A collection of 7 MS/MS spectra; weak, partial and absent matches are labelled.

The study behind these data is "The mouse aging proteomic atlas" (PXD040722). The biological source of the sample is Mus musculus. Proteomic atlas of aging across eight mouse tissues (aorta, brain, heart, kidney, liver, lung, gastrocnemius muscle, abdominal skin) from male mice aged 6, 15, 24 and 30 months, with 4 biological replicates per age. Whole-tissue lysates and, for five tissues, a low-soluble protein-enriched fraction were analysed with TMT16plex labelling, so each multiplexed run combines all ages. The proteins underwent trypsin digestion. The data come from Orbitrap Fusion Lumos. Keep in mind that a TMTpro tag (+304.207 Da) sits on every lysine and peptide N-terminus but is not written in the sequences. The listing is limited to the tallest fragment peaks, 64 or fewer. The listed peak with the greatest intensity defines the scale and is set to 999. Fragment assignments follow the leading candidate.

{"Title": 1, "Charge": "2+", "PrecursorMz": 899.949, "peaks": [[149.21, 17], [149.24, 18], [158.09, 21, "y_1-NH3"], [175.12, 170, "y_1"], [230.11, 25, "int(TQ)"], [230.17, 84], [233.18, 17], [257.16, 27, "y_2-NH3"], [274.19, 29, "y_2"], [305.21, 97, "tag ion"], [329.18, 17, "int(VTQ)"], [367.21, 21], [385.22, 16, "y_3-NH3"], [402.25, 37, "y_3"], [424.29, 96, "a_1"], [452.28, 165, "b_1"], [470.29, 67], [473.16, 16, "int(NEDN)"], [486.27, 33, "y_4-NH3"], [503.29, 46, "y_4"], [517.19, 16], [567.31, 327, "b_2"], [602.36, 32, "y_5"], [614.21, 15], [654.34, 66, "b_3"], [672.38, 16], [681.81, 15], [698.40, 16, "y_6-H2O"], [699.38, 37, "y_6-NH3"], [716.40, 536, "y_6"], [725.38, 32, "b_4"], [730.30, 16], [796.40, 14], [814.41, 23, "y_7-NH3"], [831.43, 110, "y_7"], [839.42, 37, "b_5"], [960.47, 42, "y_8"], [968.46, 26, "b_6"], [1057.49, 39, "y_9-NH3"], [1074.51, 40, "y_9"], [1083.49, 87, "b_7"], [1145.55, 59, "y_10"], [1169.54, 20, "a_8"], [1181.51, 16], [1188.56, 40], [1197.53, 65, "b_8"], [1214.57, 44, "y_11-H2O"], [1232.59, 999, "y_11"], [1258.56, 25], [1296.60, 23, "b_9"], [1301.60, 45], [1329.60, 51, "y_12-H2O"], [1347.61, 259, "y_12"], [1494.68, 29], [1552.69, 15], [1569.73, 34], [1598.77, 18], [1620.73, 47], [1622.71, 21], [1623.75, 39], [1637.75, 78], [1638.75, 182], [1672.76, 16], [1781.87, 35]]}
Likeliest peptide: FN[Deamidated]SANEDNVTQVR
Chance of being right: 99%
Close rivals: none
Chemical formula: C69[13C]7H120N20[15N]2O28; Monoisotopic mass: 1797.8818 Da; Source protein: Catalase (Cat, P24270); Measured neutral mass: 1797.883 Da

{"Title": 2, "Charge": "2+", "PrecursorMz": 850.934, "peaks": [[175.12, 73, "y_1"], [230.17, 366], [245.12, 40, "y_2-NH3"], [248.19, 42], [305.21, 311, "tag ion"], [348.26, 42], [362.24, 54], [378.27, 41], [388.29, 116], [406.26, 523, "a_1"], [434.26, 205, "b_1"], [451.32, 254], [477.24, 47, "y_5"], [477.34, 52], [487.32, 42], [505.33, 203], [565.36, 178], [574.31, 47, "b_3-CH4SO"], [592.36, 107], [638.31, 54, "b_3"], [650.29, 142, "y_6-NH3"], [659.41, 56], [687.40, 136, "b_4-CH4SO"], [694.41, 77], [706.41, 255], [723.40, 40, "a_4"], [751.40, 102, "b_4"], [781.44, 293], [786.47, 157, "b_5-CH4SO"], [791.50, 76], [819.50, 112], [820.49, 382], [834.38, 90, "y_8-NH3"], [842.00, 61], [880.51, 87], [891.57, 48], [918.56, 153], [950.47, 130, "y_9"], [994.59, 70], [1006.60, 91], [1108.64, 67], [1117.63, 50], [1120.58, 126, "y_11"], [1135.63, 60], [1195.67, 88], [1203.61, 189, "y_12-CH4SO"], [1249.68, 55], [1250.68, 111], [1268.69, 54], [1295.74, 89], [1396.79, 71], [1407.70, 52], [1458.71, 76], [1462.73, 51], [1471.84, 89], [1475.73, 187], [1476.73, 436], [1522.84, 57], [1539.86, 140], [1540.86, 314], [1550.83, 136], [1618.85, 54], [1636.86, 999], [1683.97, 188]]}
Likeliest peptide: EM[Oxidation]GIVPSW[Trp->Kynurenin]GGTSR
Chance of being right: 75%
Close rivals: another sequence or form (prob. 25%)
Measured neutral mass: 1699.853 Da

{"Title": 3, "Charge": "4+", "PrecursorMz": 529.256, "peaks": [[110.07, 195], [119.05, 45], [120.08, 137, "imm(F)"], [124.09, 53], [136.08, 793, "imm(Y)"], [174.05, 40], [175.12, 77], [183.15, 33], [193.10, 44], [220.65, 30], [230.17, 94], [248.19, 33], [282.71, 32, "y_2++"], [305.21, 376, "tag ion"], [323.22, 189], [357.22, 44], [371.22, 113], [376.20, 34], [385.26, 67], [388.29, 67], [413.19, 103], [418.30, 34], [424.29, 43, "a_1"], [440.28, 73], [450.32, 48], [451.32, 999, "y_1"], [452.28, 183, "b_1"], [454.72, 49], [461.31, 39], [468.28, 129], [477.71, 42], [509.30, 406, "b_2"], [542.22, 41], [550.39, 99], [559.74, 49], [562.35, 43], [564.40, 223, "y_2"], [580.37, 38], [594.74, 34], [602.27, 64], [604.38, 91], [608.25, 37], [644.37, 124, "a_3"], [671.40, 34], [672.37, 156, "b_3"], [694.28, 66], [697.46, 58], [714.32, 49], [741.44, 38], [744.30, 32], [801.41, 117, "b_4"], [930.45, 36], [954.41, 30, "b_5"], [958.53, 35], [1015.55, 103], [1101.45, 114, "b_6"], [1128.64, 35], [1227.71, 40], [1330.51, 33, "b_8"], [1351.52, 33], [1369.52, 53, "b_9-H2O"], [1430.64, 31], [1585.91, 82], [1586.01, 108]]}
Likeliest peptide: FGYEEM[Oxidation]DNGYLK plus an aluminium ion in place of three protons (+23.958 Da), site not determined
Chance of being right: 90%
Close rivals: none
Measured neutral mass: 2112.995 Da

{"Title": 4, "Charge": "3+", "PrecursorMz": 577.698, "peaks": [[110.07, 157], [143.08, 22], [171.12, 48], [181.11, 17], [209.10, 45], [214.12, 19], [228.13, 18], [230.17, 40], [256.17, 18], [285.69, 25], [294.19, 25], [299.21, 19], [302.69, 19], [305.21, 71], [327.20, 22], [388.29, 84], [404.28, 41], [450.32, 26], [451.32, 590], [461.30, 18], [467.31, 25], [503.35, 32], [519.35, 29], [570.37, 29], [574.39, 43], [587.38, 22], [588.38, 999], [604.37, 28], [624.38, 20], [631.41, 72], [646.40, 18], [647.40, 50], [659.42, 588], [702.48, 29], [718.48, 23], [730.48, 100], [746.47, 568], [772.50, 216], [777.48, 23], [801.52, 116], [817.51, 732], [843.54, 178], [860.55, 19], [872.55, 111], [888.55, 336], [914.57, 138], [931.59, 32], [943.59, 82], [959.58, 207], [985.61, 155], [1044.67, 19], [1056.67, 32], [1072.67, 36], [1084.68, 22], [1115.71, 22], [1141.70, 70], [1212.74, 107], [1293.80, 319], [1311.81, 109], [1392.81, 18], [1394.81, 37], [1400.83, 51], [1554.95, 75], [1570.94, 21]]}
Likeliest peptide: unidentified
Measured neutral mass: 1730.072 Da

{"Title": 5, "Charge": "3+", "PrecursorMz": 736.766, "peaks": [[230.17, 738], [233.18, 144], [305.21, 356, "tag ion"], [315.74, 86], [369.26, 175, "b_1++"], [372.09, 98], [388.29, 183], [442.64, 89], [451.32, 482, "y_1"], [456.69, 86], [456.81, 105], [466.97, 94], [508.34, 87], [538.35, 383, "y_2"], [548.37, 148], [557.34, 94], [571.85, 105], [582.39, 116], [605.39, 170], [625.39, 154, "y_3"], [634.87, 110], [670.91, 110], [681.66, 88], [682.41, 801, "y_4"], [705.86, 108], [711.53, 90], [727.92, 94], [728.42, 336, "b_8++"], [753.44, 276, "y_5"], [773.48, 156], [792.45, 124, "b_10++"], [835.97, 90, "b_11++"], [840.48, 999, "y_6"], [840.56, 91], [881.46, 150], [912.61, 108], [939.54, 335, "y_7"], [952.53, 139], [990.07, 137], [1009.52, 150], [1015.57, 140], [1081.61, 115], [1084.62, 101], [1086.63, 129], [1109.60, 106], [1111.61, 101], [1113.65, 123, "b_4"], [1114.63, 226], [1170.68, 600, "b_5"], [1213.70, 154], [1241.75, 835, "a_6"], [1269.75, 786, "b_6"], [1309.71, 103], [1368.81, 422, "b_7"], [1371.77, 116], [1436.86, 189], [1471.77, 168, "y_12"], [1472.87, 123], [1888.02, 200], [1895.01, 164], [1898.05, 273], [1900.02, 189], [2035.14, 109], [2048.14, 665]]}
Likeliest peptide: KGTW[Dioxidation]GVVSAGSSK
Chance of being right: 85%
Close rivals: another sequence or form (prob. 15%)
Chemical formula: C79[13C]21H165N19[15N]6O29; Monoisotopic mass: 2207.2732 Da; Source protein: Titin (Ttn, A2ASS6); Measured neutral mass: 2207.276 Da

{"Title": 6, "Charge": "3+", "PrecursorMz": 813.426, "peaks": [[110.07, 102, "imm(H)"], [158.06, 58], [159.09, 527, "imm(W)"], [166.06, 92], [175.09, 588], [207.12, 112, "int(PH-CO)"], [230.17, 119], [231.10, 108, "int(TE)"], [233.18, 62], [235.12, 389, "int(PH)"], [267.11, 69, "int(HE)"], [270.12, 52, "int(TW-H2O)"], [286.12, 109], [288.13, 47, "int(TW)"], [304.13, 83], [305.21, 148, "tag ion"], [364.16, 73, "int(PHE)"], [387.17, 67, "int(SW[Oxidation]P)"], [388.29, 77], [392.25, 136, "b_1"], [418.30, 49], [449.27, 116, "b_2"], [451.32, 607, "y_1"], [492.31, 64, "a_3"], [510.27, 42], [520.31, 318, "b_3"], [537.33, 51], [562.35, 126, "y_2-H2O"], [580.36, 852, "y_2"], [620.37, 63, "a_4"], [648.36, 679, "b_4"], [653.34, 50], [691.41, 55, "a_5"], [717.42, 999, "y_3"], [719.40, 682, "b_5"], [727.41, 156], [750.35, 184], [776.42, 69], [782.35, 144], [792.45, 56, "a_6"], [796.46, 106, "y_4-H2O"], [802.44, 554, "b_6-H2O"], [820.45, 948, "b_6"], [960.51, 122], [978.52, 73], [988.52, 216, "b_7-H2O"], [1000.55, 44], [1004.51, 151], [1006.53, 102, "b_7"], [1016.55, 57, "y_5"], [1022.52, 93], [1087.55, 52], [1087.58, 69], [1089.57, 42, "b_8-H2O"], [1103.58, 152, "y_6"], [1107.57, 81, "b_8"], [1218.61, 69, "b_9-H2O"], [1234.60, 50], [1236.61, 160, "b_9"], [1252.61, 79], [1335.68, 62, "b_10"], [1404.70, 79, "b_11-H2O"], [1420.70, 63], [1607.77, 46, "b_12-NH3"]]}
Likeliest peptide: SGAQATWTEVSW[Oxidation]PHEK
Chance of being right: 65%
Close rivals: SGAQATWTEVSWP[Oxidation]HEK (prob. 5%); another sequence or form (prob. 30%)
Measured neutral mass: 2437.256 Da

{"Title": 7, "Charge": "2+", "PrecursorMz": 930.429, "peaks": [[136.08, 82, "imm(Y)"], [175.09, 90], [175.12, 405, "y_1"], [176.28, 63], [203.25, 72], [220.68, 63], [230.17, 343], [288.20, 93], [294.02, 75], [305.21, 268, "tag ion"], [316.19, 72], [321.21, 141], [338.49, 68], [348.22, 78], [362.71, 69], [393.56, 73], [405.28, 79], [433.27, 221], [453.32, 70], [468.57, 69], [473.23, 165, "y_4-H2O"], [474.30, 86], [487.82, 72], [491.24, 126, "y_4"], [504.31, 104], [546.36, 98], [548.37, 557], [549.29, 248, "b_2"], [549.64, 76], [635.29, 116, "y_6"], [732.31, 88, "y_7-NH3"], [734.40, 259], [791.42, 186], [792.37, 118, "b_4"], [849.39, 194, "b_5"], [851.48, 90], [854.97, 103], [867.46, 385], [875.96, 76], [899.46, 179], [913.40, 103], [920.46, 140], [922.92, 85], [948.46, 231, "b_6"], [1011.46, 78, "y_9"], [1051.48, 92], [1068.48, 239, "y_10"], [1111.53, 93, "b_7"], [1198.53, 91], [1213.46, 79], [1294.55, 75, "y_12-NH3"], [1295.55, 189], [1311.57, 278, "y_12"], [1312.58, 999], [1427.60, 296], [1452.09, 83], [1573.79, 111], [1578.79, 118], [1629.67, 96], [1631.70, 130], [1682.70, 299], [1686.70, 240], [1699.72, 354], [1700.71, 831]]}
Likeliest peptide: EDNEGVYNGSW[Oxidation]GGR
Chance of being right: 70%
Close rivals: another sequence or form (prob. 30%)
Measured neutral mass: 1858.843 Da